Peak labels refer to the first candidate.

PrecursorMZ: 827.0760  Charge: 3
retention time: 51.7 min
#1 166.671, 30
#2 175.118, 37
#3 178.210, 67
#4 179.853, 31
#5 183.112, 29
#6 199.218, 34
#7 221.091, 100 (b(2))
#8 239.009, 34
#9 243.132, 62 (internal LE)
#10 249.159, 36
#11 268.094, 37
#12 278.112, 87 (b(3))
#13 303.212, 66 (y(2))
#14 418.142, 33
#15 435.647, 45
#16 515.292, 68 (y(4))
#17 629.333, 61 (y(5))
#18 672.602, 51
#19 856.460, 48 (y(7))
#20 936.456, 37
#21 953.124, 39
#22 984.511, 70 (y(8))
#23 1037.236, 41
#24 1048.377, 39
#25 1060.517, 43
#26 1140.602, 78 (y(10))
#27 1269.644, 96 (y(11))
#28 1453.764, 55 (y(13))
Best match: YGGFDLLEMAIEGVQNLNPDRK - strong
PTMs: none; Calculated mass: 2478.2213 Da; Precursor error: -6.1 ppm; Share of listed intensity explained: 54%; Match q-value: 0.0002; Source protein: Type VI secretion system contractile sheath protein TssC (Fjoh_3266, A5FEU2); Species: Flavobacterium johnsoniae; Observed mass: 2478.206 Da

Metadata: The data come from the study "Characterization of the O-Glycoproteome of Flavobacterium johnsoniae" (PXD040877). Sample from Flavobacterium johnsoniae UW101. Sample details: strain: UW101; material: soluble fraction; extract: SDS-PAGE gel bands, trypsin digest. Cleaved with trypsin. MS/MS acquired on Orbitrap Fusion Lumos.